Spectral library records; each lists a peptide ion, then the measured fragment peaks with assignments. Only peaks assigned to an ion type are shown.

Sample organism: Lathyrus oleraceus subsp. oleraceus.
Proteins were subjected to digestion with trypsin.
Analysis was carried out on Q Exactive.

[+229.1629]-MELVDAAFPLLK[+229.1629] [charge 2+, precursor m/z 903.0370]
120.08		144 <Imm-F>
183.15		79 <PL-CO internal>
211.14		124 <PL internal>
230.17		991 <cleaved tag>
258.11		44 <DAA internal>
333.22		192 <a1>
361.21		351 <b1>
376.28		538 <y1>
462.26		206 <a2>
489.36		314 <y2>
490.25		866 <b2>
575.34		155 <a3>
602.44		60 <y3>
603.34		516 <b3>
674.41		82 <a4>
699.50		745 <y4>
702.40		250 <b4>
817.43		999 <b5>
846.56		160 <y5>
860.47		48 <a6>
888.47		596 <b6>
917.60		45 <y6>
931.51		45 <a7>
959.51		518 <b7>
988.64		85 <y7>
1078.58		75 <a8>
1106.57		205 <b8>
1805.07		86 <prec>
Confidence: 99%

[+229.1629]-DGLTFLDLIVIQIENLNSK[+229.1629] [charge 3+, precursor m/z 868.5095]
120.08		136 <Imm-F>
229.12		52 <LD internal>
230.17		211 <cleaved tag>
242.15		50 <IQ internal>
376.19		49 <FLD internal>
376.28		156 <y1>
463.31		95 <y2>
515.30		100 <b3>
577.35		201 <y3>
598.34		67 <b4-H2O>
616.35		197 <b4>
690.43		66 <y4>
763.42		361 <b5>
804.48		55 <y5>
876.50		52 <b6>
916.49		43 <y6-NH3>
933.53		105 <y6>
991.53		999 <b7>
1104.62		328 <b8>
Confidence: 99%